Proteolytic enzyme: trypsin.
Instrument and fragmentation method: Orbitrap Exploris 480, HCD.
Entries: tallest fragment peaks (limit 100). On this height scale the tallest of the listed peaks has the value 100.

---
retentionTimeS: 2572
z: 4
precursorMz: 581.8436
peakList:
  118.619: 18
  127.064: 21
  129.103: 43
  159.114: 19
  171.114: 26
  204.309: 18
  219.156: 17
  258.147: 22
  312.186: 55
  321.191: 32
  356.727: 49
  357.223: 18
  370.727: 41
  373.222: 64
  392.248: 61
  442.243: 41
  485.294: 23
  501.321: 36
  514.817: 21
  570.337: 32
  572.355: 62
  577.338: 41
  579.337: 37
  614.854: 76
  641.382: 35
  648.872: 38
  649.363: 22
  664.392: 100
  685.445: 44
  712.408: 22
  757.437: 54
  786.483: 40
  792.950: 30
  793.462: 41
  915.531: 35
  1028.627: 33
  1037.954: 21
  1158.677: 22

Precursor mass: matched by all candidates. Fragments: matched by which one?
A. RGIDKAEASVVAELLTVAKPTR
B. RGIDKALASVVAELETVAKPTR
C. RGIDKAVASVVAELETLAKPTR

C, i.e. RGIDKAVASVVAELETLAKPTR. How many b and y ions match? 7 for A, 8 for B and 19 for C.

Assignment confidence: very strong
Identified fragments: internal GI at 171.114, internal VAS at 258.147, b6-H2O++ at 312.186, b6++ at 321.191, b7++ at 370.727, y3 at 373.222, b4 at 442.243, y4 at 501.321, y9++ at 514.817, b5 at 570.337, y5 at 572.355, parent-H2O++++ at 577.338, y10++ at 579.337, y11++ at 614.854, b6 at 641.382, b13++ at 648.872, y12++ at 664.392, y6 at 685.445, y14++ at 757.437, y7 at 786.483, y15++ at 792.950, b8-H2O at 793.462, y8 at 915.531, y9 at 1028.627